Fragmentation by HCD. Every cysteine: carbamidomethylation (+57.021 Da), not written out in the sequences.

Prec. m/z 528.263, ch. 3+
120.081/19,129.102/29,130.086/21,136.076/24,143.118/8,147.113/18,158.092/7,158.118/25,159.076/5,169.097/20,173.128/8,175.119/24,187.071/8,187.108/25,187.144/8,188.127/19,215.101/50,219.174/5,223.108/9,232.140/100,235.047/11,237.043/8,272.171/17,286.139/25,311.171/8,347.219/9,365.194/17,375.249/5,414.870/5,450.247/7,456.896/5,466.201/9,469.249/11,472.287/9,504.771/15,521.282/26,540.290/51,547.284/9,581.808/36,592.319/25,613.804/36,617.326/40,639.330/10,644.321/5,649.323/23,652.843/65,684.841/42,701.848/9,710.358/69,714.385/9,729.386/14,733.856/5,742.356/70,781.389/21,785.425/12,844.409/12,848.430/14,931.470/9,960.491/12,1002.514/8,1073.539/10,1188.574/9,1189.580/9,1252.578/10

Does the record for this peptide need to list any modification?
Yes, as follows: oxidation on M5.

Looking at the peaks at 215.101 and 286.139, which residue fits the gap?
Peak-to-peak difference 71.038; matches alanine (A), residue mass 71.037.

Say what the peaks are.
m/z 175.119: y(1)
m/z 232.140: y(2)
m/z 547.284: y(5)
m/z 781.389: y(7)
m/z 469.249: y(8)²⁺
m/z 504.771: y(9)²⁺
m/z 540.290: y(10)²⁺
m/z 613.804: y(11)²⁺
m/z 649.323: y(12)²⁺
m/z 684.841: y(13)²⁺
m/z 456.896: y(13)³⁺
m/z 742.356: y(14)²⁺
m/z 215.101: b(2)
m/z 286.139: b(3)
m/z 158.092: y(1)-NH3
m/z 581.808: y(11)-CH4SO²⁺
m/z 617.326: y(12)-CH4SO²⁺
m/z 652.843: y(13)-CH4SO²⁺
m/z 710.358: y(14)-CH4SO²⁺
m/z 187.108: a(2)
m/z 159.076: DA-CO internal
m/z 187.071: DA internal

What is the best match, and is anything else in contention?
1. VDAAM(ox)AARPHSIDGR | very strong